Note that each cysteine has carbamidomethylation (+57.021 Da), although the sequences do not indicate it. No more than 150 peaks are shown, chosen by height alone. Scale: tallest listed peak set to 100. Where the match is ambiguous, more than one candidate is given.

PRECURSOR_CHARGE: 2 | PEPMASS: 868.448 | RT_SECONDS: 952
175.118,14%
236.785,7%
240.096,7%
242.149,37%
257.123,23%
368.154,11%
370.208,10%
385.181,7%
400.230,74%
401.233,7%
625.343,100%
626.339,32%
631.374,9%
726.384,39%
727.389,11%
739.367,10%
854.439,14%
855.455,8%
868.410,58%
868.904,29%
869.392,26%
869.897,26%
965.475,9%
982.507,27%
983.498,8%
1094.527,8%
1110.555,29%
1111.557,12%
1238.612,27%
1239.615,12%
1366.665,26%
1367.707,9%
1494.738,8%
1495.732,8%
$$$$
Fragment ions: 175.12 = y1 +R, 400.23 = y3 +PQ, 625.34 = y5 +PQ, 726.38 = y6 +T, 854.44 = y7 +Q, 982.51 = y8 +Q, 1110.56 = y9 +Q, 1238.61 = y10 +Q, 1366.67 = y11 +Q, 1494.74 = y12 +Q, 242.15 = b2 +LQ, 370.21 = b3 +Q, 965.48 = y8-NH3, 739.37 = y12-NH3++, 1094.53 = b9-NH3, 257.12 = internal-QQ, 385.18 = internal-QQQ, 401.23 = y3 isotope, 727.39 = y6 isotope, 1111.56 = y9 isotope, 1239.62 = y10 isotope, 1495.73 = y12 isotope
Top hit: LQQQQQQQTPQPQR - 99%
Mods: none
Elemental formula: C71H118N26O25
Theoretical neutral mass: 1734.8761 Da
Intensity explained: 69%
Cleavages seen: 10 of 13
Residues whose order the peaks leave open: L1-Q2, P10-Q11, P12-Q13

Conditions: Taxon: Nasonia vitripennis. Protease: trypsin. Measurements were performed with Q Exactive HF as the instrument.